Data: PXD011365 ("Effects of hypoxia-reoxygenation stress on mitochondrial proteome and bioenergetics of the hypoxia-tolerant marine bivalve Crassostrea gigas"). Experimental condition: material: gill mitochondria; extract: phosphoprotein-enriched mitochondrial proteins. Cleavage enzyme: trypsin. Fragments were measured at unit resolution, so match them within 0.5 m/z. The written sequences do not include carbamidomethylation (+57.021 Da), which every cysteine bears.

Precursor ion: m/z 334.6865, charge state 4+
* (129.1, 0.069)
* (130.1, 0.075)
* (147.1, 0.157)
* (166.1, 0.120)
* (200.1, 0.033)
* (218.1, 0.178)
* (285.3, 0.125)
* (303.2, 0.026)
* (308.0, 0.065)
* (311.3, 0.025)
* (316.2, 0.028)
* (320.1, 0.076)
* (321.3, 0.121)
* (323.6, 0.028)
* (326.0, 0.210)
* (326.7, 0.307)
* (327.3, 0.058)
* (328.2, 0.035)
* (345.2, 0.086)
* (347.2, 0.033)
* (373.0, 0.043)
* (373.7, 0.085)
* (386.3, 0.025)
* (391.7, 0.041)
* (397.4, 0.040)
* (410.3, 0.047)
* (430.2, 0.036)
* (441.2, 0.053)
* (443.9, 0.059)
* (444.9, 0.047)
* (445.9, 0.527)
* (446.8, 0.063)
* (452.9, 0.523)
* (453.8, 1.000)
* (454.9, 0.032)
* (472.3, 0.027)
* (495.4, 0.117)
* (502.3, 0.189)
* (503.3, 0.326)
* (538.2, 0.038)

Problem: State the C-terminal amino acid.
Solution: It is lysine (K).

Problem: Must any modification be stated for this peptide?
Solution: No.

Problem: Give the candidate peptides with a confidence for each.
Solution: EVTGPTPHSVAIK 0.90

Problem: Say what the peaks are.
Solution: 453.8 = b9^2; 503.3 = b10^2; 147.1 = y1; 166.1 = y3^2; 129.1 = y1-18; 410.3 = b8^2; 430.2 = y4

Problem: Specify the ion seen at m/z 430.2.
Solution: The ion y4 gives the peak at m/z 430.2; it corresponds to the last 4 residues (VAIK), charge 1+.

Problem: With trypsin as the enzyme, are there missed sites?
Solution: No.

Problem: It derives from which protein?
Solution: DNA polymerase kappa (CGI_10020675, K1R6F9), residues 11 to 23; the same sequence is also encoded elsewhere (other genes: 1).